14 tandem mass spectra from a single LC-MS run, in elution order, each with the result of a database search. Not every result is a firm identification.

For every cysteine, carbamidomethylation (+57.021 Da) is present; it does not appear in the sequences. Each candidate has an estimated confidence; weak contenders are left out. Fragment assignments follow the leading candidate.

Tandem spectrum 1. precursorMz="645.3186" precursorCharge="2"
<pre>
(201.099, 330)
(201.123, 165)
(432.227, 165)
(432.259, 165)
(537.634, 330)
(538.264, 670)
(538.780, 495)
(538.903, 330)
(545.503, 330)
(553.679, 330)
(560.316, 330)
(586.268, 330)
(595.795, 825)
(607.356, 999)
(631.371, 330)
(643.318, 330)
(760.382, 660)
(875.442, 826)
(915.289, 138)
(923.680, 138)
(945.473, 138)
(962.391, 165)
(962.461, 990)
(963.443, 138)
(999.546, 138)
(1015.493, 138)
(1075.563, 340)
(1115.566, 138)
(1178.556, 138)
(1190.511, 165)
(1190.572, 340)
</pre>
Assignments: 432.259 y3, 560.316 y4, 760.382 y6, 875.442 y7, 962.461 y8, 1075.563 y9, 538.264 y9++, 1190.572 y10, 595.795 y10++
Top candidate: VDISDEAQKER [85%]
PTMs: none; Precursor error: -2.5 ppm; Bond coverage: 7 of 10; Residues whose order the peaks leave open: E6-A7, K9-R11

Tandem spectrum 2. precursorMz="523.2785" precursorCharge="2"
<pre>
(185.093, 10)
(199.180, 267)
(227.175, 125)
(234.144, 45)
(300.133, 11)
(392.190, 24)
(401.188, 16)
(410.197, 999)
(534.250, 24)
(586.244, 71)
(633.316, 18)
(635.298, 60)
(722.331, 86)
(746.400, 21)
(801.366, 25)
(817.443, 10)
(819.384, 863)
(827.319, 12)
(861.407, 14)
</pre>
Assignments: 234.144 y2, 534.250 y6, 635.298 y7, 722.331 y8, 819.384 y9, 410.197 y9++, 227.175 b2, 801.366 y9-H2O, 401.188 y9-H2O++, 199.180 a2, 185.093 internal-PS
Top candidate: LIPSTGAGDSK [95%]
PTMs: none; Precursor error: -2.6 ppm; Bond coverage: 5 of 10; From protein: 14-3-3-like protein (CEY00_Acc21182, A0A2R6Q669); Location: 114-124; Residues whose order the peaks leave open: G6-D9, S10-K11

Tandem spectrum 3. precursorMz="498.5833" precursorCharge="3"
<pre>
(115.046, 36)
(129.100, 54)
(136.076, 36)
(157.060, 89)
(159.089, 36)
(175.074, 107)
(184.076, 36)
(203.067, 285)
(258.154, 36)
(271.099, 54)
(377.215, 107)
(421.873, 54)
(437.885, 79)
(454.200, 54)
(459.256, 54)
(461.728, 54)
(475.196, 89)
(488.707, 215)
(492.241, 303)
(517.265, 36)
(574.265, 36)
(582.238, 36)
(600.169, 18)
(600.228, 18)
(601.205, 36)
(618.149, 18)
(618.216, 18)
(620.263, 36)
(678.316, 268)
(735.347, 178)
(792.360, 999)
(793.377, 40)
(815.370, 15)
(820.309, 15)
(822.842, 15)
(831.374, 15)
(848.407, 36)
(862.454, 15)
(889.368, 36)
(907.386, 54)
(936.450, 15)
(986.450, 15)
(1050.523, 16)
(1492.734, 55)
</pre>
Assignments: no ion series assigned
Top candidate: no reliable match

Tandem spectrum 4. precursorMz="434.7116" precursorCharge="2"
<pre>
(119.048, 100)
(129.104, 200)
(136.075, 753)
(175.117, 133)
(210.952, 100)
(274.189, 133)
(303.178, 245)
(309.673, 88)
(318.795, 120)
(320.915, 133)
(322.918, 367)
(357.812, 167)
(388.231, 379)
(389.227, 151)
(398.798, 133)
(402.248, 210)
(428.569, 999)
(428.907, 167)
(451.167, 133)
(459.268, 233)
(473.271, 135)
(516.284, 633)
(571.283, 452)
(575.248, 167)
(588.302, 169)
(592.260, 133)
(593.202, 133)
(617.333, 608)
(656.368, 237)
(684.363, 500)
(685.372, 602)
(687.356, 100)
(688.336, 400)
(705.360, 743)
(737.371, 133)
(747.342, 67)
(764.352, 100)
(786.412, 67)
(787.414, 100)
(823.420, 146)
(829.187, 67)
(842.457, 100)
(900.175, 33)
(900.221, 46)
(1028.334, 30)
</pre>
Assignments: 175.117 y1, 303.178 y2, 592.260 y5, 705.360 y6, 575.248 y5-NH3, 688.336 y6-NH3, 136.075 imm Y
Top candidate: YIDSSQR [55%]

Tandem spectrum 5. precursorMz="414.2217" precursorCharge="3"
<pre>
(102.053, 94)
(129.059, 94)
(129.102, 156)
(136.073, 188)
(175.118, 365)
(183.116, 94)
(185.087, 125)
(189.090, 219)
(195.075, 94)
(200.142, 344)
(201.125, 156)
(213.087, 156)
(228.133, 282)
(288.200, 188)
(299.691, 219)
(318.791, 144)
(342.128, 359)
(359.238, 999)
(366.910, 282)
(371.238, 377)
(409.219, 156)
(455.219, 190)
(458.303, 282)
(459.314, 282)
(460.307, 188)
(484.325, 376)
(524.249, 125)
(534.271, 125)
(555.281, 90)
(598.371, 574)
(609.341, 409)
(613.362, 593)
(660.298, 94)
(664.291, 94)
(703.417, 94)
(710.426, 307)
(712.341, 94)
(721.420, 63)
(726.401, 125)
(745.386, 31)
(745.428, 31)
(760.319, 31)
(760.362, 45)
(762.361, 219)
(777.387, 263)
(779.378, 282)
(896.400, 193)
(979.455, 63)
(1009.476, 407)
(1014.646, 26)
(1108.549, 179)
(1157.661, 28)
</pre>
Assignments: no ion series assigned
Top candidate: none found

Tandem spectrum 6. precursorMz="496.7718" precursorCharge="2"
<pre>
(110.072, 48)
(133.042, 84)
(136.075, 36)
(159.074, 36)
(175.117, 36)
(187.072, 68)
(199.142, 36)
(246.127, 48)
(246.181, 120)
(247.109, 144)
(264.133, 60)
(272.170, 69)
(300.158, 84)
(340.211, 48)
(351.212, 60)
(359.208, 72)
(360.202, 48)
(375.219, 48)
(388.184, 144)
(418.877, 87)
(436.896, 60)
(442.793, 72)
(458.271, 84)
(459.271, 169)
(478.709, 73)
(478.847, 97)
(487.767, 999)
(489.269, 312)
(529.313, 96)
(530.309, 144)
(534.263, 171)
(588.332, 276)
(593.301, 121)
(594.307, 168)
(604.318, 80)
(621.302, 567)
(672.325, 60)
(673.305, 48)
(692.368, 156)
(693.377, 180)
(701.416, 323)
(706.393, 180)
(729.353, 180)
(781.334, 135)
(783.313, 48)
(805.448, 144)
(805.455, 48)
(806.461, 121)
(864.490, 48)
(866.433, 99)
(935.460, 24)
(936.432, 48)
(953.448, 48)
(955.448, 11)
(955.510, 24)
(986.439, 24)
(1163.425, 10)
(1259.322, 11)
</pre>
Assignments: 246.181 y2, 375.219 y3, 489.269 y4, 588.332 y5, 701.416 y6, 351.212 y6++, 864.490 y7, 388.184 b3-NH3, 729.353 b6-H2O, 264.133 a2, 487.767 precursor-H2O++, 136.075 imm Y
Top candidate: QYLVNEVK [90%]
PTMs: none; Precursor error: -4.8 ppm; Bond coverage: 6 of 7; From protein: T-complex protein 1 subunit zeta 1 like (CEY00_Acc02248, A0A2R6RYE8); Location: 423-430; Residues whose order the peaks leave open: V7-K8

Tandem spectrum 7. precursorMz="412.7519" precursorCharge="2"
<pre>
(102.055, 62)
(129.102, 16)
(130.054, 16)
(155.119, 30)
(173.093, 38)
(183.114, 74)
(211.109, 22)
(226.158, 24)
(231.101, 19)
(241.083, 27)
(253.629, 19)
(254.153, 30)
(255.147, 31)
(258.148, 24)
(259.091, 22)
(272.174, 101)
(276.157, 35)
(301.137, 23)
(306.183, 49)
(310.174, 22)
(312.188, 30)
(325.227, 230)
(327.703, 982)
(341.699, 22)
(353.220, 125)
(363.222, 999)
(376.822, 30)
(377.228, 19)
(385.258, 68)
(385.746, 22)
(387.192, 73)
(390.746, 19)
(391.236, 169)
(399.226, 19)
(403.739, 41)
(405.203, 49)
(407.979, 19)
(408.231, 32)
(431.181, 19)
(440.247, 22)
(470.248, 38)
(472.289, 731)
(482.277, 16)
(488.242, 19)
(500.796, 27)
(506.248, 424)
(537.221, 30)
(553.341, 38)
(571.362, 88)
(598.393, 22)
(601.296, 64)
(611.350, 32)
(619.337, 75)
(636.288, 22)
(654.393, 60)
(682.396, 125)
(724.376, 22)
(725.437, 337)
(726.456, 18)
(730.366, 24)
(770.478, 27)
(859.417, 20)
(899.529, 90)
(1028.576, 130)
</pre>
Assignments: no ion series assigned
Top candidate: unidentified

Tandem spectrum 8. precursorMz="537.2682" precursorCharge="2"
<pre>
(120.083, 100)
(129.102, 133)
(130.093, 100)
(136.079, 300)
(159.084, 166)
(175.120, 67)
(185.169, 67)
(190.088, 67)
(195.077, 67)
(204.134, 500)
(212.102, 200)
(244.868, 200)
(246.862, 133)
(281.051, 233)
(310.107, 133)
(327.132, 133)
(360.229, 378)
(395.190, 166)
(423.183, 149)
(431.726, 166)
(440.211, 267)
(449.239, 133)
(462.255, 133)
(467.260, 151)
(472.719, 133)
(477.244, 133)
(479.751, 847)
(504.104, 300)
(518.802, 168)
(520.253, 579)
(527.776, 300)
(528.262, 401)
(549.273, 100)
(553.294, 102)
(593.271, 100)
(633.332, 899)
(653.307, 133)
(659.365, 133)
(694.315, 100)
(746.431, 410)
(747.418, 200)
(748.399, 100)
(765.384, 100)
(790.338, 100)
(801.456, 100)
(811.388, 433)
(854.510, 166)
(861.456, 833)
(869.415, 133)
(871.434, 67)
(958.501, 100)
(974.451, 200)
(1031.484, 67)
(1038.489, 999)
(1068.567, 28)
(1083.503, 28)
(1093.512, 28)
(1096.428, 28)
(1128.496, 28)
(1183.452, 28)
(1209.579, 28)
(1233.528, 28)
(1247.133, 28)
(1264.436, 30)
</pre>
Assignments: no ion series assigned
Top candidate: not identified

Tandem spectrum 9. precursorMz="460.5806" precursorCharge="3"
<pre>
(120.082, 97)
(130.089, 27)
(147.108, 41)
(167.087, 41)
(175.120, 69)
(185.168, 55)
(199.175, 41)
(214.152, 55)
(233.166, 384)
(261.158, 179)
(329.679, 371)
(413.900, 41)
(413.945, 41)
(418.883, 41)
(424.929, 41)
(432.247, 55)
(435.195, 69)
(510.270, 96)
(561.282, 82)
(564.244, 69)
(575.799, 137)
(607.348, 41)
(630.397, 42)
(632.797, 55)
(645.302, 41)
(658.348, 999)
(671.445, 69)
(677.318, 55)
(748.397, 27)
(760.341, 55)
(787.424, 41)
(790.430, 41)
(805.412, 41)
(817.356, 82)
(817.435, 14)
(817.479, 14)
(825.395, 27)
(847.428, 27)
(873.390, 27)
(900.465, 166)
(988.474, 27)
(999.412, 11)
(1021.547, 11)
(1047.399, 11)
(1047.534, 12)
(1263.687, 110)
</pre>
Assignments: 432.247 y4, 561.282 y5, 658.348 y6, 329.679 y6++, 900.465 y8, 510.270 y9-H2O++
Top candidate: SRVHELPEIGDK [30%]

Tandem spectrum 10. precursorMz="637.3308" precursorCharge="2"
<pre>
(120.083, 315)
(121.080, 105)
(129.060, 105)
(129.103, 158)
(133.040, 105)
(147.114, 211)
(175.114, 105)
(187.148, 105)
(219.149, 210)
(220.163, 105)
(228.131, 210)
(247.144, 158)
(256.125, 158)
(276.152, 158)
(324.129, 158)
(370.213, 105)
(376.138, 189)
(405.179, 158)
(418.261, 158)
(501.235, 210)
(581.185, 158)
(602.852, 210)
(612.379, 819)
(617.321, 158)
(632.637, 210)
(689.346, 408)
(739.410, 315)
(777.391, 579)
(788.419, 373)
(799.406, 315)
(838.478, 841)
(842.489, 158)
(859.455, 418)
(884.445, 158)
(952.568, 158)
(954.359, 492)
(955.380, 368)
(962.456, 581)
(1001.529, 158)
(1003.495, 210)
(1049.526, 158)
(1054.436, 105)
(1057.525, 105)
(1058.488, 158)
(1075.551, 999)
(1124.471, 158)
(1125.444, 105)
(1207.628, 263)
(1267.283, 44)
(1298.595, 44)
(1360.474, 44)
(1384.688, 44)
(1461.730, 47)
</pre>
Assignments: no ion series assigned
Top candidate: no confident match

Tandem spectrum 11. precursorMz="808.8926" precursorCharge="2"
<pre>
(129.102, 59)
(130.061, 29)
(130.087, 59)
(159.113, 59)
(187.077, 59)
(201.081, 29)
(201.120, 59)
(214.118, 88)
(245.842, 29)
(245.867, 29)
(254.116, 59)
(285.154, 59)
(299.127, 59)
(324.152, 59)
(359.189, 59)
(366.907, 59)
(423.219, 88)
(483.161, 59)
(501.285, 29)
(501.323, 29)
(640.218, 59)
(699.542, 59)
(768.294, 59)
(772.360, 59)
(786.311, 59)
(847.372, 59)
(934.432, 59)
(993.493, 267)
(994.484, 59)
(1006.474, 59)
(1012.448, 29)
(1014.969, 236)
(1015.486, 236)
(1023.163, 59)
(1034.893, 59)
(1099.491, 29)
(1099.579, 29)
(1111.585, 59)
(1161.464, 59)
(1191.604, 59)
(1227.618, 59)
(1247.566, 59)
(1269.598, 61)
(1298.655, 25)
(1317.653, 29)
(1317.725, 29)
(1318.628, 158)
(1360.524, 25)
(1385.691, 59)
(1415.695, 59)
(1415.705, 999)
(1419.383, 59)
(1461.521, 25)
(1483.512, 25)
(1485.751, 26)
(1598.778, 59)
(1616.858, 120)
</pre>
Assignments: no ion series assigned
Top candidate: unknown

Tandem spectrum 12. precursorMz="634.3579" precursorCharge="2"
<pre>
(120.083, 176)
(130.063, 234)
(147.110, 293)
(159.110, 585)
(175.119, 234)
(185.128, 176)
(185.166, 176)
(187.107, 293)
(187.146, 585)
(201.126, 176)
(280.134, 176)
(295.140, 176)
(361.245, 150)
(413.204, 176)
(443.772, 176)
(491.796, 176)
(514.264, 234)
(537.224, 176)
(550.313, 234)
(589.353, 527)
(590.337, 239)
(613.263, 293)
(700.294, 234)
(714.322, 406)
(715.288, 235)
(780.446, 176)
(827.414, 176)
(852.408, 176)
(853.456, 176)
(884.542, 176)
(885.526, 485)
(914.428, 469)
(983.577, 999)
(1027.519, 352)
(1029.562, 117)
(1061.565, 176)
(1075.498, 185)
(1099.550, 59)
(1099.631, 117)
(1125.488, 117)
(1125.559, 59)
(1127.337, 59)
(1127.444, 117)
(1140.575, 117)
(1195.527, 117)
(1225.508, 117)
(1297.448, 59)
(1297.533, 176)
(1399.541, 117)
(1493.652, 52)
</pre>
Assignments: no ion series assigned
Top candidate: no confident match

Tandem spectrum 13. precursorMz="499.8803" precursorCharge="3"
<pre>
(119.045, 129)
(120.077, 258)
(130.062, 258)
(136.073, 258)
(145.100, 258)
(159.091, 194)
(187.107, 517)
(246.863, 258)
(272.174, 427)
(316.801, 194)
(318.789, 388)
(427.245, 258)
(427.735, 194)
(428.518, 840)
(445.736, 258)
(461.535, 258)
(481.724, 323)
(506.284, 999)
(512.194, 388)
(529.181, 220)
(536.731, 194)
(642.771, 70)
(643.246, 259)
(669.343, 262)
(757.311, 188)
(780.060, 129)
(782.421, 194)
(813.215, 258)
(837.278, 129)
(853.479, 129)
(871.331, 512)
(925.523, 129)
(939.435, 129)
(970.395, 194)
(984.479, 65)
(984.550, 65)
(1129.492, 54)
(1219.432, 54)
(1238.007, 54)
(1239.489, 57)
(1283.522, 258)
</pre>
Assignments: no ion series assigned
Top candidate: none found

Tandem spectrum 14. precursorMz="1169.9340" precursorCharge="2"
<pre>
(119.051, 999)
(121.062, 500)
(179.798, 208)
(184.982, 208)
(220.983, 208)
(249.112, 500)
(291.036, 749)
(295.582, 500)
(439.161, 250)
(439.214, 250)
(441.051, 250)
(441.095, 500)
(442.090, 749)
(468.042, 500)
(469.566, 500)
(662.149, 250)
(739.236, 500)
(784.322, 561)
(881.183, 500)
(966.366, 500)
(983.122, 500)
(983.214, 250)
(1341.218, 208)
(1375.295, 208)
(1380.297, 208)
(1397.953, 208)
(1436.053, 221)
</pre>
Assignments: no ion series assigned
Top candidate: no confident match

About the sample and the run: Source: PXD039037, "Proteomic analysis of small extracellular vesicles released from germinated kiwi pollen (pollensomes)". Source species: Actinidia chinensis. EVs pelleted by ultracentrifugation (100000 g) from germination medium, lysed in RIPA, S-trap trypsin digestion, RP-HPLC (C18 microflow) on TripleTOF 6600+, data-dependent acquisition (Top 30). Recorded for this sample: material: extracellular vesicles from pollen; treatment: germinated pollen; medium: germination medium (10% sucrose, boric acid, calcium nitrate). Peptides were produced with trypsin as the protease. Acquisition was done on TripleTOF 6600.